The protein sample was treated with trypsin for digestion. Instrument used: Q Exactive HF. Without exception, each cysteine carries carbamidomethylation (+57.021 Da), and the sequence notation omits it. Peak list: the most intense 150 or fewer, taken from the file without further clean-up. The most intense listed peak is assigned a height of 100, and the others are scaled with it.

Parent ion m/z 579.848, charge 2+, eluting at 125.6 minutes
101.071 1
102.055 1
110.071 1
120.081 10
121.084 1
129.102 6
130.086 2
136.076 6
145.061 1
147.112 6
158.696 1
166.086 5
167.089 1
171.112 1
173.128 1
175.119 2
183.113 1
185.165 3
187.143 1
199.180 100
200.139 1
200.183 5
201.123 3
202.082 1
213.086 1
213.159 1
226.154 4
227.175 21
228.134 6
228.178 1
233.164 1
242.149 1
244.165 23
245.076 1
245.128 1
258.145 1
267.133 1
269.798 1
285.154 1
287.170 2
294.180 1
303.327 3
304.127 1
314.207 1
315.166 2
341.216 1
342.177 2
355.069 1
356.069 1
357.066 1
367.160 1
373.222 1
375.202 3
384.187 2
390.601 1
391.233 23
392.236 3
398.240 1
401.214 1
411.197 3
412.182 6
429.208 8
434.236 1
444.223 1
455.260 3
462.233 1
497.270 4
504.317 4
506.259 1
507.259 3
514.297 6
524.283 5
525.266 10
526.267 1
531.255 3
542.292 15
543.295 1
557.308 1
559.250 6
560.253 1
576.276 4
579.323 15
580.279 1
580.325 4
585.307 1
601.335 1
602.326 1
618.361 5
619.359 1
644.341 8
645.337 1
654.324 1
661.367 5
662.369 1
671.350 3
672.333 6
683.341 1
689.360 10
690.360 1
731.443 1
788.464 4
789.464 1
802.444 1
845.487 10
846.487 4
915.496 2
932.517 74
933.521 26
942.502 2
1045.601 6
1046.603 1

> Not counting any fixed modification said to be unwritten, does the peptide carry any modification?
Nope.

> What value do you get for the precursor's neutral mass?
Applying (m/z − 1.00728) × 2 yields 1157.681 Da.

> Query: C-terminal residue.
K (lysine).

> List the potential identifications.
IISGGLNIFPK
Match confidence: 0.99
Close rivals: nothing close

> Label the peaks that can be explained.
- 147.112: y1
- 244.165: y2
- 391.233: y3
- 504.317: y4
- 618.361: y5
- 731.443: y6
- 788.464: y7
- 845.487: y8
- 932.517: y9
- 1045.601: y10
- 227.175: b2
- 314.207: b3
- 129.102: y1-18
- 130.086: y1-17
- 226.154: y2-18
- 373.222: y3-18
- 601.335: y5-17
- 915.496: y9-17
- 514.297: y10-18^2+
- 199.180: a2
- 145.061: int(SG)
- 171.112: int(GL)
- 173.128: int(IS-28)
- 183.113: int(IS-18)
- 200.139: int(LN-28)
- 201.123: int(IS)
- 202.082: int(SGG)
- 228.134: int(LN)
- 245.128: int(FP)
- 258.145: int(ISG)
- 285.154: int(GLN)
- 315.166: int(ISGG)
- 341.216: int(LNI)
- 342.177: int(GGLN)
- 375.202: int(NIF)
- 398.240: int(GLNI)
- 120.081: F immonium
- 121.084: F immonium isotope
- 200.183: a2 isotope
- 228.178: b2 isotope
- 392.236: y3 isotope
- 619.359: y5 isotope
- 789.464: y7 isotope
- 846.487: y8 isotope
- 933.521: y9 isotope
- 1046.603: y10 isotope